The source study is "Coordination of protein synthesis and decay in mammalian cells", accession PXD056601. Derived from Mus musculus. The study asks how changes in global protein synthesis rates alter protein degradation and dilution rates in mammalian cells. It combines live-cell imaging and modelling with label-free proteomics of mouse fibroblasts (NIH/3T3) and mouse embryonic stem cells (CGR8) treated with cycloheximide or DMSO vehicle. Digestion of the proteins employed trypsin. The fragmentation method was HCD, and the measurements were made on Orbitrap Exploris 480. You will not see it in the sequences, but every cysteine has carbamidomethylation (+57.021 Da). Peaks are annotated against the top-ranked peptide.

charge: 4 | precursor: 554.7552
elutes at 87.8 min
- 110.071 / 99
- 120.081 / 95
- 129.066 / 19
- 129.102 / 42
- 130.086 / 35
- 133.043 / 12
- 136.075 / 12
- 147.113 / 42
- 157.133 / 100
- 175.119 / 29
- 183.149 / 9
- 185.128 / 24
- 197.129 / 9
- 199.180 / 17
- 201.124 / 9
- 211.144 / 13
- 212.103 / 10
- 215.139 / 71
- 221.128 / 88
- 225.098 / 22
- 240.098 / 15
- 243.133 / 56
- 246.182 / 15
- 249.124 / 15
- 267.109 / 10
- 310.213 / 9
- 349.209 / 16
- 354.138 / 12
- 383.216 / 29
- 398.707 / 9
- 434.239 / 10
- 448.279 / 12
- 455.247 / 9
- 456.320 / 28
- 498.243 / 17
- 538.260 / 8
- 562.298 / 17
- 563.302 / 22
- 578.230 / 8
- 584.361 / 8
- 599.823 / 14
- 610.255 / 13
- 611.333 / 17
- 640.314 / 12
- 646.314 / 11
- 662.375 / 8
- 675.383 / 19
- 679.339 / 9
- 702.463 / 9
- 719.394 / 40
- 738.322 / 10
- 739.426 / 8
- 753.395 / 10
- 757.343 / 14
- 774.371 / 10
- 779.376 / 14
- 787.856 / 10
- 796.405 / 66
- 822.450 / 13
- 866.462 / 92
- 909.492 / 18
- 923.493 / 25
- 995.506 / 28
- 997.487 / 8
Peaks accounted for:
m/z 175.119: y1 +R
m/z 383.216: y3 +HA
m/z 498.243: y4 +D
m/z 611.333: y5 +L
m/z 796.405: y7 +GQ
m/z 398.707: y7(2+)
m/z 909.492: y8 +I
m/z 455.247: y8(2+)
m/z 779.376: y14(2+)
m/z 249.124: b2 +TF
m/z 221.128: a2
m/z 110.071: immonium H
m/z 120.081: immonium F
m/z 133.043: immonium C(cam)
Suggested sequence: TFDSAHAQMCSAIGQLDHAR
Assignment confidence: fairly high
Mods: only the fixed ones | Elemental formula: C91H142N30O31S2 | Calculated mass: 2214.9899 Da | Mass error: +0.8 ppm | Explained intensity: 33% | Bonds covered: 8 of 19 | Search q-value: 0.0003 | Protein match: Protein PML (Pml, Q60953) | Residues: 257-276 | Residues whose order the peaks leave open: T1-F2, D3-H6, A7-A12, G14-Q15, H18-A19